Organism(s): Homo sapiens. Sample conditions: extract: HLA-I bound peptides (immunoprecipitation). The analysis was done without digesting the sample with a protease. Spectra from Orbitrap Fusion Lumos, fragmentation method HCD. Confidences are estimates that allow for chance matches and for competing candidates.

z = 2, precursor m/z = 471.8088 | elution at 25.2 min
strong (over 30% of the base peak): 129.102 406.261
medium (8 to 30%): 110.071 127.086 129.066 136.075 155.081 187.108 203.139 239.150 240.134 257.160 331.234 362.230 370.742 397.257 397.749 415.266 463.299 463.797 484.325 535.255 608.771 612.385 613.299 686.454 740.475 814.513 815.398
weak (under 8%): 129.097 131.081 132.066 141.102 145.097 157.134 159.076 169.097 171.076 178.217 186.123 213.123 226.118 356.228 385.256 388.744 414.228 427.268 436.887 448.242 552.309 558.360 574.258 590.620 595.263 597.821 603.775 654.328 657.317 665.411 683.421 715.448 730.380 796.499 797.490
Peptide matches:
1. KQKGGLKAL | 99%
Elemental formula: C42H79N13O11; Theoretical neutral mass: 941.6022 Da; Precursor mass error: +0.9 ppm; Explained intensity: 39%; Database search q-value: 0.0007; Source protein: Ras GTPase-activating-like protein IQGAP1 (IQGAP1, P46940); Location: 953-961; Taxon: Homo sapiens
Peak assignments: 203.14 (y2); 239.15 (b2-H2O); 240.13 (b2-NH3); 257.16 (b2); 331.23 (y3); 356.23 (internal-KGGL); 362.23 (b7-NH3^2); 370.74 (b7^2); 385.26 (b3); 397.26 (b8-H2O^2); 397.75 (b8-NH3^2); 406.26 (b8^2); 463.30 (prec-NH3^2); 463.80 (prec-NH3^2 M+1); 558.36 (y6); 612.39 (b6); 686.45 (y7); 740.48 (b7); 797.49 (y8-NH3); 814.51 (y8)